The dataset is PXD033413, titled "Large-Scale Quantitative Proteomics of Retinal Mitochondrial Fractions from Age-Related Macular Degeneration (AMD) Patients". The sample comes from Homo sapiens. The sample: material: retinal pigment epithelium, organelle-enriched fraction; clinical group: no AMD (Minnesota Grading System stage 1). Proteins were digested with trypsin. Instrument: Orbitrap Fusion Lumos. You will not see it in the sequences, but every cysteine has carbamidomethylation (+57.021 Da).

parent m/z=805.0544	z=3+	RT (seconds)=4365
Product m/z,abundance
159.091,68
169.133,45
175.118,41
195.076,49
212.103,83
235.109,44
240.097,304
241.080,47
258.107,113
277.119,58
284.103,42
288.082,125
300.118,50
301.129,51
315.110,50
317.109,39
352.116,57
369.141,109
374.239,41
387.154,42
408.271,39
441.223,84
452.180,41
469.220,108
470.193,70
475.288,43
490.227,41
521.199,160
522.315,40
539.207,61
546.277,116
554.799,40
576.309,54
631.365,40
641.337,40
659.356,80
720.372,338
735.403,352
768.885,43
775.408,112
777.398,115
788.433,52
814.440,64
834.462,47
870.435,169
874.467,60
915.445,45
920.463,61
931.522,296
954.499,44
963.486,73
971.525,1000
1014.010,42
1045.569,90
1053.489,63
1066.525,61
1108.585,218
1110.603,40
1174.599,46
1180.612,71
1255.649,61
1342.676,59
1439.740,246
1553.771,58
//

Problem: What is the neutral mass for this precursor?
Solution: 2412.141 Da. Working: subtract the proton mass 1.00728 from the m/z, then multiply by 3.

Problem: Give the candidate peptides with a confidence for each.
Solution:
1) EQETSVWNPSFHPVAQGSLGSR (confidence 99%)

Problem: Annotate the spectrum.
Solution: 159.091 [imm(W)]; 175.118 [y1]; 212.103 [NP internal]; 235.109 [SF internal]; 240.097 [b2-H2O]; 241.080 [b2-NH3]; 258.107 [b2]; 301.129 [WN internal]; 369.141 [b3-H2O]; 387.154 [b3]; 469.220 [PSFH internal]; 470.193 [b4-H2O]; 546.277 [y11-NH3++]; 554.799 [y11++]; 576.309 [y6]; 720.372 [y14++]; 768.885 [y15-NH3++]; 775.408 [y8]; 777.398 [y15++]; 870.435 [y16++]; 874.467 [y9]; 954.499 [y10-NH3]; 963.486 [y18++]; 971.525 [y10]; 1014.010 [y19++]; 1108.585 [y11]; 1255.649 [y12]; 1342.676 [y13]; 1439.740 [y14]; 1553.771 [y15]

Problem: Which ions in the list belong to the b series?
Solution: b2 and b3.

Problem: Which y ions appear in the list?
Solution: y1, y6, y8, y9, y10, y11, y12, y13, y14, y15, y16, y18 and y19.

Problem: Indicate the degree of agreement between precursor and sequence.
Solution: Theoretical m/z = 805.0559, thus error = -1.8 ppm.